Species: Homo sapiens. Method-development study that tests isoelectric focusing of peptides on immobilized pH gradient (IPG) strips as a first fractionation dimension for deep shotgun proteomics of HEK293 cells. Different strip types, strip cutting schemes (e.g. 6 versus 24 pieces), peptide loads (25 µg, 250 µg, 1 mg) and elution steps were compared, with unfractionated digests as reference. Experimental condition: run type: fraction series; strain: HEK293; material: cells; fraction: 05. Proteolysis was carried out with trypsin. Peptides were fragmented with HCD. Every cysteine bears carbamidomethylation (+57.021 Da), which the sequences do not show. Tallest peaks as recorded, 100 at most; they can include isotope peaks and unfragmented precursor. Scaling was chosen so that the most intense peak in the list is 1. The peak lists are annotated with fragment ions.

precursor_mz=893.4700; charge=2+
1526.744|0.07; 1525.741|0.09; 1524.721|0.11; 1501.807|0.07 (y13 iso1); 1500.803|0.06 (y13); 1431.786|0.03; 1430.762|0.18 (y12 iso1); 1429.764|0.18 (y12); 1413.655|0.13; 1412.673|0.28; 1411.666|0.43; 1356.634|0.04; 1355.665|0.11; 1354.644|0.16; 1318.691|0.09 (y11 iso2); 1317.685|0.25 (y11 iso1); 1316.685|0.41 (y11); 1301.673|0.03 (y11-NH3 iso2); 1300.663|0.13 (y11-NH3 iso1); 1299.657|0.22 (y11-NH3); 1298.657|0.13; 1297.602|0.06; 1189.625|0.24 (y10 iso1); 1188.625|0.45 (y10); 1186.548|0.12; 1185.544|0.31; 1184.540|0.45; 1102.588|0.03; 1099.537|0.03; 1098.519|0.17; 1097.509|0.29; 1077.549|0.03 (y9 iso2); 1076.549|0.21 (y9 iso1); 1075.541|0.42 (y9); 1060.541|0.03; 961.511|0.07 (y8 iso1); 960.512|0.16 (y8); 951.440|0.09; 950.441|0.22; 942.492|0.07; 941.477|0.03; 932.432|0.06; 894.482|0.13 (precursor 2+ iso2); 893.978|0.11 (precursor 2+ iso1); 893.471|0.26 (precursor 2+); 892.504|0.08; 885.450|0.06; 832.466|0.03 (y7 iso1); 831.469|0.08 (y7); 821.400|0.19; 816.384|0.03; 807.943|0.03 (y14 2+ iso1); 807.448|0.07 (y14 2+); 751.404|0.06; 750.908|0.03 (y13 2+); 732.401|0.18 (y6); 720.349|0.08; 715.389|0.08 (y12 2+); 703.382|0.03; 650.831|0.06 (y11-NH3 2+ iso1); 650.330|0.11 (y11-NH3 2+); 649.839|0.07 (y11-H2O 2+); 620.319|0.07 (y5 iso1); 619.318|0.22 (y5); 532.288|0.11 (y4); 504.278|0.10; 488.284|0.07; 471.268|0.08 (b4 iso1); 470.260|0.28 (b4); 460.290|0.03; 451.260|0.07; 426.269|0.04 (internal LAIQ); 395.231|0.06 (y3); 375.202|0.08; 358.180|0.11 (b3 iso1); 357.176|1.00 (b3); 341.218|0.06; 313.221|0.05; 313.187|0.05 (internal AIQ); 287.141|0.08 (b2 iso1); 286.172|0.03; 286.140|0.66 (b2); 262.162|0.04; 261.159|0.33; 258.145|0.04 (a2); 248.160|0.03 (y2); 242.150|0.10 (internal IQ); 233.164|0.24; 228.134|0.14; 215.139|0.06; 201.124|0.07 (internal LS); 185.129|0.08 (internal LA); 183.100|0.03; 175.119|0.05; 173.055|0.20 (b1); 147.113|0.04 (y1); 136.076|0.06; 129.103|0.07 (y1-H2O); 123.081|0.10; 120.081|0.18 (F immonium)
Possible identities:
1. (+43.01)-ELAIQIDEVLSHFTK (confidence 99%)
Mods: carbamylation on the N-terminus | Formula: C80H128N20O26 | Theoretical neutral mass: 1784.9309 Da | Precursor mass error: -3.0 ppm | Cleavages seen: 14 of 14 | Taxon: Homo sapiens